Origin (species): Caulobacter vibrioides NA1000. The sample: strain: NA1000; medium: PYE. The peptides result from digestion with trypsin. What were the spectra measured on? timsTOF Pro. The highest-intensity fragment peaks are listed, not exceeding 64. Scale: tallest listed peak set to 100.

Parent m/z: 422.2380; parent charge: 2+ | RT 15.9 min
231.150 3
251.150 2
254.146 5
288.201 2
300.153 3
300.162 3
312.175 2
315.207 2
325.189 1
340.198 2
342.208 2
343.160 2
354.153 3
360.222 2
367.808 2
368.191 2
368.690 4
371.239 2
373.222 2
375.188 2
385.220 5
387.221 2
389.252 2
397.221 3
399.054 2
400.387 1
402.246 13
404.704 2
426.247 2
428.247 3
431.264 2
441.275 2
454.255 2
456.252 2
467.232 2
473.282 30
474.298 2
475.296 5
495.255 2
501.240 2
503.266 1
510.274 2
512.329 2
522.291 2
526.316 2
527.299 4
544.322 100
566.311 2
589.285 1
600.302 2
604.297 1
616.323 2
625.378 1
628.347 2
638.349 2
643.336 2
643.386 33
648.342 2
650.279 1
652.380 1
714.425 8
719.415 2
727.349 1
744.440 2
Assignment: EAVAANIR, probability 0.99
Mass error: +0.5 ppm
Bonds covered: 6 of 7
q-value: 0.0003
From protein: GST / metaxin-like protein (CCNA_02396, A0A0H3CAC5)
Position in protein: 140-147
Protein's organism: Caulobacter vibrioides
Residues whose order the peaks leave open: I7-R8
Ion assignments:
288.20: y(2)
300.15: b(3)
385.22: y(3)-NH3
402.25: y(3)
456.25: y(4)-NH3
473.28: y(4)
527.30: y(5)-NH3
544.32: y(5)
643.39: y(6)
714.43: y(7)